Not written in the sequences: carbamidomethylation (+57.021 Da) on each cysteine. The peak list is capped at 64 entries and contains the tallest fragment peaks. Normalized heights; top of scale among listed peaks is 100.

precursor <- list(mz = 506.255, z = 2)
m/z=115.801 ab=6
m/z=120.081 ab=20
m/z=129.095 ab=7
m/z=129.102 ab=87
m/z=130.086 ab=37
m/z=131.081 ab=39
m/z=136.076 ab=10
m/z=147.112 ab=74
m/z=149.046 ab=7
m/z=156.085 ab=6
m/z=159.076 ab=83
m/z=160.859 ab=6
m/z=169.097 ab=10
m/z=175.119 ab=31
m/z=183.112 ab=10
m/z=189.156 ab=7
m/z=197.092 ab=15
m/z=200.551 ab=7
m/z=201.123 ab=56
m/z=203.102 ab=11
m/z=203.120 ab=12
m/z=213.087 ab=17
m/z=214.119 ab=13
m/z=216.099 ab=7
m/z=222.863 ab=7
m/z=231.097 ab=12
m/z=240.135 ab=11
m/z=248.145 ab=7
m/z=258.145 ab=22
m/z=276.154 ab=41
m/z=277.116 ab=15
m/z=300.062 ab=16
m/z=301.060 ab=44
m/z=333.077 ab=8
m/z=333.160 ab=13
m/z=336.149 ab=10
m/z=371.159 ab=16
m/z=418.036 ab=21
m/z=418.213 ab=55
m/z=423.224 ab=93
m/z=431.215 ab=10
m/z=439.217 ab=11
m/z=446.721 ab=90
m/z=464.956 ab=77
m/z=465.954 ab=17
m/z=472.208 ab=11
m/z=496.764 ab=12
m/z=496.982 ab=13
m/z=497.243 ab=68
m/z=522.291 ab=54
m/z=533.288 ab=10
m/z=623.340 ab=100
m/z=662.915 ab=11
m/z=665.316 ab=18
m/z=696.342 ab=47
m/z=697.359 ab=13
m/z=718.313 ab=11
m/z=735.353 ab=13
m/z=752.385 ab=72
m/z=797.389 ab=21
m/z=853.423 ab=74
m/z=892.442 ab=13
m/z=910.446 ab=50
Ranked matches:
1) TGTETVFEK (0.99)
Modified residues: none; Elemental formula: C44H70N10O17; Calculated mass: 1010.4920 Da; Explained intensity: 70%; Backbone bonds with an ion: 8 of 8; Precursor neutral mass: 1010.495 Da; Stretches of unproven order: none
Assignments: imm. F 120.081, y1-H2O 129.102, y1-NH3 130.086, a2 131.081, y1 147.112, b2 159.076, internal TV-H2O 183.112, internal TV 201.123, internal TE-CO 203.102, internal TE-H2O 213.087, internal TE 231.097, y2-H2O 258.145, y2 276.154, internal FE 277.116, b4-H2O 371.159, y7-H2O++ 418.213, y3 423.224, internal TETV 431.215, y8-H2O++ 446.721, b5-H2O 472.208, precursor-H2O++ 497.243, y4 522.291, y5 623.340, y6-NH3 735.353, y6 752.385, y7 853.423, y8-H2O 892.442, y8 910.446

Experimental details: Sample from Homo sapiens. The peptides come from proteins digested with trypsin. The fragments were produced by HCD.